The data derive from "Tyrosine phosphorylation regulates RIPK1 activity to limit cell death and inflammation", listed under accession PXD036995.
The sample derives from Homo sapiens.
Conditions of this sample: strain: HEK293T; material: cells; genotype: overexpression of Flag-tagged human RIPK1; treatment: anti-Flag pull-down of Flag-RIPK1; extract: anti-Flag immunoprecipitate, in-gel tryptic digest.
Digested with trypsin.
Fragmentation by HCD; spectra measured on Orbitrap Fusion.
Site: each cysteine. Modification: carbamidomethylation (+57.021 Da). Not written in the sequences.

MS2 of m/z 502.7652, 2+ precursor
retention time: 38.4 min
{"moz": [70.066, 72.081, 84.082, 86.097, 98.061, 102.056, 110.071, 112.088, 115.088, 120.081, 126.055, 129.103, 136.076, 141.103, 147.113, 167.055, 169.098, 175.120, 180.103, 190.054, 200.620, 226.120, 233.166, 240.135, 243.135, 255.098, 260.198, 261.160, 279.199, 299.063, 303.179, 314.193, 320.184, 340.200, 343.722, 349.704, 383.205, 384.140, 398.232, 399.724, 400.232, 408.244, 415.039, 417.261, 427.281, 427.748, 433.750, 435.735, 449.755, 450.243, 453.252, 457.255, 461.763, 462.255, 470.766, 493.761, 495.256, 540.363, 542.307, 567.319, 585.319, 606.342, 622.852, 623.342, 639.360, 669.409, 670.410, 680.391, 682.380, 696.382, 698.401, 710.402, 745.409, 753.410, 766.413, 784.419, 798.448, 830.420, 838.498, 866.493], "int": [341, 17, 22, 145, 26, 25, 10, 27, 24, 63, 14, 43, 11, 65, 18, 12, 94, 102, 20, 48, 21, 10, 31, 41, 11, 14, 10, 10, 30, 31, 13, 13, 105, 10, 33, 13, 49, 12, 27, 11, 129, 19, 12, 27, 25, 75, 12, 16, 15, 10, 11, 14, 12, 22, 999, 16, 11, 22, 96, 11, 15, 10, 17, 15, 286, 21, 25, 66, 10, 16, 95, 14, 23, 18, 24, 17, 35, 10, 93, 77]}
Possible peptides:
- (ac)-M(ox)EELLRR (confidence 90%)
Calculated mass: 1003.5121 Da | Mass error: +3.8 ppm | Backbone bonds with an ion: 4 of 6 | Neutral mass: 1003.516 Da
Explained peaks:
86.097 Imm-L/I
102.056 Imm-E
112.088 Imm-R-17
175.120 y1
190.054 b1
255.098 b2-64
279.199 y4(2+)
314.193 y2-17
343.722 y5(2+)
384.140 b3-64
399.724 y6-17(2+)
408.244 y6(2+)
427.281 y3-17
470.766 precursor-64(2+)
493.761 precursor-18(2+)
540.363 y4-17
669.409 y5-17
766.413 b6-64
798.448 y6-17
830.420 b6
Likely co-fragmented peptide: LFRPPSPAPAAPGAR, 3+, precursor 502.29. Ions: b2 261.160, y3 303.179, y4 400.232, b3 417.261, y6 542.307, y7 639.360, b6 698.401, y8 710.402, b8 866.493